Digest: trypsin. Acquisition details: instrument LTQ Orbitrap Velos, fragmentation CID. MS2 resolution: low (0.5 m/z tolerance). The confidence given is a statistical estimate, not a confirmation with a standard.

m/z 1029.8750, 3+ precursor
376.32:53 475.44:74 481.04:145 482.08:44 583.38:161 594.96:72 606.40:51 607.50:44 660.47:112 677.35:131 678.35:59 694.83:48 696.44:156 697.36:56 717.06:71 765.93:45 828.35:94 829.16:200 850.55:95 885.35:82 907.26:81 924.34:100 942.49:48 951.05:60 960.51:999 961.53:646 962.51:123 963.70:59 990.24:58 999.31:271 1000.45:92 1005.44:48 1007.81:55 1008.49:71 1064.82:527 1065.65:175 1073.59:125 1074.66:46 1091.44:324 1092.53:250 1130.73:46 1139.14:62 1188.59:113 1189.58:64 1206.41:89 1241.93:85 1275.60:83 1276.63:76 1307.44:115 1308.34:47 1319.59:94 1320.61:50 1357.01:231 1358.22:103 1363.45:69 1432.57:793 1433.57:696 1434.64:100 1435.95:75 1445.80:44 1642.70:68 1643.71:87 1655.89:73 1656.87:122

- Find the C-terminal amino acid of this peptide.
  K = lysine.

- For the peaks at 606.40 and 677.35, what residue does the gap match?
  Taking the difference yields 70.95, in agreement with alanine (A), residue mass 71.04.

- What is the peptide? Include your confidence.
  (+229.16)-VYC(+125.05)ENQPMLPIGLSDIPGEAMVK(+229.16)
How sure: 99%
Competing matches: none in contention

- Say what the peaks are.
  376.32  y(1)
606.40  y(3)
677.35  y(4)
960.51  y(7)
481.04  y(7)^2
1073.59  y(8)
1188.59  y(9)
1275.60  y(10)
694.83  y(11)^2
1445.80  y(12)
1655.89  y(14)
828.35  y(14)^2
885.35  y(15)^2
1091.44  b(6)
1319.59  b(8)
1432.57  b(9)
1642.70  b(11)
850.55  b(12)^2
907.26  b(13)^2
1064.82  b(16)^2
1206.41  b(19)^2
1241.93  b(20)^2
1307.44  b(21)^2
1357.01  b(22)^2
942.49  y(7)-H2O
660.47  b(8)^2 or y(4)-NH3
999.31  y(17)^2 or b(15)-H2O^2
678.35  y(4) 13C
961.53  y(7) 13C
1074.66  y(8) 13C
1092.53  b(6) 13C
1189.58  y(9) 13C
1276.63  y(10) 13C
1320.61  b(8) 13C
1433.57  b(9) 13C

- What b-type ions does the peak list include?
  b6, b8, b9, b11, b12, b13, b16, b19, b20, b21 and b22.

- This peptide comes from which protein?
  Casein kinase II subunit beta (Csnk2b, P67871), residues 112 to 134; the same sequence is also encoded elsewhere (other genes: 1).